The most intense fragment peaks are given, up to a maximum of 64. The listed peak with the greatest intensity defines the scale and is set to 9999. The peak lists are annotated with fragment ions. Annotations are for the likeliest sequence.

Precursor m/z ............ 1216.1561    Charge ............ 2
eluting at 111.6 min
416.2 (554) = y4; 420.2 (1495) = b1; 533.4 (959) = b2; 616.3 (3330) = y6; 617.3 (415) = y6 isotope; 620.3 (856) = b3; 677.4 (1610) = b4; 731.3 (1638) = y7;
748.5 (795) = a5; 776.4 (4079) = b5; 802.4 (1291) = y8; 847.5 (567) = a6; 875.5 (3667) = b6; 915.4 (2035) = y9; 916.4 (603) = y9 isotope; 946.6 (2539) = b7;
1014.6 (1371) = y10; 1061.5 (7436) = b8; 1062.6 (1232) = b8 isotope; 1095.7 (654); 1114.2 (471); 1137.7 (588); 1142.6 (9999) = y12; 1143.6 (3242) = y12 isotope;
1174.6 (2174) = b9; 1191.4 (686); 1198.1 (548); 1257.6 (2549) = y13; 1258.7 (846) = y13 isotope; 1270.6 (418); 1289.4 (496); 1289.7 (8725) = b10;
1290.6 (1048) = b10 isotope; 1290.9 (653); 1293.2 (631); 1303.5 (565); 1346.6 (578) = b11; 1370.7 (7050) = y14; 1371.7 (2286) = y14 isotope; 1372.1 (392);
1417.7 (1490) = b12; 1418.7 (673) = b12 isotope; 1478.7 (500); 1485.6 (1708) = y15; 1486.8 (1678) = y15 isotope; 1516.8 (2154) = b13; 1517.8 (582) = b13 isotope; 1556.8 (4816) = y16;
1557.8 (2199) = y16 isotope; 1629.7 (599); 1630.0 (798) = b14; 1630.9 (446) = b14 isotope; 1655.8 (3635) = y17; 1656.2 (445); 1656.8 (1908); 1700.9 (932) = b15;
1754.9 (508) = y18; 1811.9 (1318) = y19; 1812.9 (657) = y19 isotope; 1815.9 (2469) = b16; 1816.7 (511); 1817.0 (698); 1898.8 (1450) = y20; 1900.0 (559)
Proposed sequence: [TMTpro]-DLSGVVADIDGAVLADAEALGR (confidence 0.99)
PTMs: a TMTpro tag on the N-terminus | Elemental formula: C98[13C]7H176N26[15N]2O37 | Cleavages seen: 17 of 21 | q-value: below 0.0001 | From protein: 2-hydroxyhepta-2,4-diene-1,7-dioate isomerase (KY5_3012c, A0A291Q8A1) | Neutral mass: 2430.298 Da | Stretches of unproven order: A17-E18, A19-R22

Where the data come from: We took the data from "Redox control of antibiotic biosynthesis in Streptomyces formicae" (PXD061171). This sample is of Streptomyces formicae origin. Recorded for this sample: material: whole-cell biomass; medium: SFM agar; time: 5 days growth. Proteolysis: trypsin. Precursors were fragmented using CID; instrument: Orbitrap Eclipse. Expect fragment mass errors of up to 0.5 m/z.